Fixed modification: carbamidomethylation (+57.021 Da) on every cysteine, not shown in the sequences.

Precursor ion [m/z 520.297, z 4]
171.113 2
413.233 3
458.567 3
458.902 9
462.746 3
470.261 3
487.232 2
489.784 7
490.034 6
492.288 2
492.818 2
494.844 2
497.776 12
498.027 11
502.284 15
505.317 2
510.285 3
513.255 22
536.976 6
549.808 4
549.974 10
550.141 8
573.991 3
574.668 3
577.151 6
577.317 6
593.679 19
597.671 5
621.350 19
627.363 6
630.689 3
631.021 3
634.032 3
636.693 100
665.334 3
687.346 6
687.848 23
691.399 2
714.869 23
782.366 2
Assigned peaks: 636.693 = y_18+++ | 593.679 = y_17+++ | 536.976 = y_15+++ | 627.363 = y_12++ | 413.233 = b_8++ | 470.261 = b_5+ | 574.668 = y_16+++ | 171.113 = b_2+ | 691.399 = y_13++
Shortlist:
1. AVEGIARQPEAEGKIRGALL: good, 90%
Mods: none | Chemical formula: C90H156N28O28 | Monoisotopic mass: 2077.1644 Da | Backbone bonds with an ion: 6 of 19 | From protein: ATP synthase subunit c, chloroplastic (atpH, Q37304) | Protein positions: 35-54 | Observed mass: 2077.159 Da | Order taken from the database: A1-V2, A6-R7, P9-L20

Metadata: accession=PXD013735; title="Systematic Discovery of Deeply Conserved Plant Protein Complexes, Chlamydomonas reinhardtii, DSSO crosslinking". Organism of origin: Chlamydomonas reinhardtii. Conditions of this sample: run type: fraction series; strain: UTEX 90; material: whole-cell native extract; treatment: DSSO crosslinking (0.5 mM, 1 hour); extract: size exclusion chromatography fraction of native extract; fraction: SEC fraction 6. Protease: chymotrypsin. Mass spectrometer: Orbitrap Fusion Lumos. Fragmentation method: CID.